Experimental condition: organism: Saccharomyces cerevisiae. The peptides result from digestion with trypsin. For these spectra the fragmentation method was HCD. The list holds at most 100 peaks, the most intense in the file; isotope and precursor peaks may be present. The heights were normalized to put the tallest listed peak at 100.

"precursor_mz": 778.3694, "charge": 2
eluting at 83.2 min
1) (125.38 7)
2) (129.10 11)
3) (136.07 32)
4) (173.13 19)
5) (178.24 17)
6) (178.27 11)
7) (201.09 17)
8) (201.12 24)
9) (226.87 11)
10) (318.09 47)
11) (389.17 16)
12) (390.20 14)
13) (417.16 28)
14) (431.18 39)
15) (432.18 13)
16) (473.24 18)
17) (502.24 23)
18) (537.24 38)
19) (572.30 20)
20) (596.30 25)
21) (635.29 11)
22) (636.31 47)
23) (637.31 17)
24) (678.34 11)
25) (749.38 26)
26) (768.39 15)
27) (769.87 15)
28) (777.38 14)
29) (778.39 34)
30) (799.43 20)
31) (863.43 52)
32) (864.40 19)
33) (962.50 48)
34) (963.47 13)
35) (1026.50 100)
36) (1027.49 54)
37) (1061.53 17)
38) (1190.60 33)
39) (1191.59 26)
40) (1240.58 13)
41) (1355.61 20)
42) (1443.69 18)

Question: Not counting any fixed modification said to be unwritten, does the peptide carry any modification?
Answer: Yes. Present: oxidation on M10.

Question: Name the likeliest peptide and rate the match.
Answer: ISDDVYNIVM(+15.99)ENK
Confidence: firm

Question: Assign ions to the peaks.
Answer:
  1026.50 y8
  1027.49 y8+i
  863.43 y7
  962.50 y8-64
  318.09 internal-SDD
  636.31 y5
  431.18 b4
  537.24 y4
  136.07 immonium Y
  417.16 internal-SDDV
  749.38 y6
  201.12 b2
  1355.61 y11
  572.30 y5-64
  799.43 y7-64
  173.13 a2
  473.24 y4-64
  637.31 y5+i
  769.87 prec-17^2
  390.20 y3
  1240.58 y10
  129.10 y1-18

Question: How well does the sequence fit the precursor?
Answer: A theoretical m/z of 778.3691 puts the error at +0.4 ppm.